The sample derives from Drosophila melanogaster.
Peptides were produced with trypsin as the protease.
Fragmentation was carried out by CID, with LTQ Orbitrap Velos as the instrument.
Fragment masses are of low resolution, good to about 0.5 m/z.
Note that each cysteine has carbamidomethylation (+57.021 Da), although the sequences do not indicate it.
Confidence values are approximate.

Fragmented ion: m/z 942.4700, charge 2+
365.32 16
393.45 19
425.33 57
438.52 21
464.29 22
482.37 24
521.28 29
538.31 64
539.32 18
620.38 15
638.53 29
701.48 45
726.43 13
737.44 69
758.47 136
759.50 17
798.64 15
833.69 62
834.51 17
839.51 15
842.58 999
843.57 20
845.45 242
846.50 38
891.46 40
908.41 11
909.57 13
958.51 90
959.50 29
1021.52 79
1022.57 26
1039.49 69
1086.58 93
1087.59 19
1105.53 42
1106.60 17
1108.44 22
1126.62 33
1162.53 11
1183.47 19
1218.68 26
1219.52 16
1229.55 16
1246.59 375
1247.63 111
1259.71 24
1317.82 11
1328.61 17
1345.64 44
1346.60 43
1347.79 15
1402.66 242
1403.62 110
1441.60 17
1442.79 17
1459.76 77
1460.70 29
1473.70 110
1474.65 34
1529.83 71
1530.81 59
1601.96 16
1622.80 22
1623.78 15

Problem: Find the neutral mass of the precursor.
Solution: With 1.00728 as the proton mass, (m/z − 1.00728) × 2 = 1882.925 Da.

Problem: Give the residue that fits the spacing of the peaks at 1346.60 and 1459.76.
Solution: gap=113.16; residue=leucine or isoleucine (L/I); residue mass=113.08

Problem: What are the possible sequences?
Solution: EAPLAGVCQLSGYIYSR (very high, 99%)

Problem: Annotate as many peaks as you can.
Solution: {"425.33": "y3", "464.29": "b5-H2O", "482.37": "b5", "538.31": "y4", "620.38": "b7-H2O", "638.53": "b7", "701.48": "y5", "737.44": "y13²⁺", "758.47": "y6", "759.50": "y6 M+1", "842.58": "y15²⁺", "845.45": "y7", "846.50": "y7 M+1", "908.41": "b9-H2O", "958.51": "y8", "959.50": "y8 M+1", "1021.52": "b10-H2O", "1039.49": "b10", "1086.58": "y9", "1087.59": "y9 M+1", "1108.44": "b11-H2O", "1126.62": "b11", "1246.59": "y10", "1247.63": "y10 M+1", "1345.64": "y11", "1346.60": "b13", "1347.79": "b13 M+1", "1402.66": "y12", "1403.62": "y12 M+1", "1459.76": "b14", "1460.70": "b14 M+1", "1473.70": "y13", "1474.65": "y13 M+1", "1622.80": "b15", "1623.78": "b15 M+1"}

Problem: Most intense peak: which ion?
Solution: mz=842.58; ion=y15²⁺; description=the last 15 residues (PLAGVCQLSGYIYSR), charge 2+

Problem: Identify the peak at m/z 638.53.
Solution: The signal at m/z 638.53 is annotated b7: the first 7 residues (EAPLAGV), charge 1+.

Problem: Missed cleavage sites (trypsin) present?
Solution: It has none.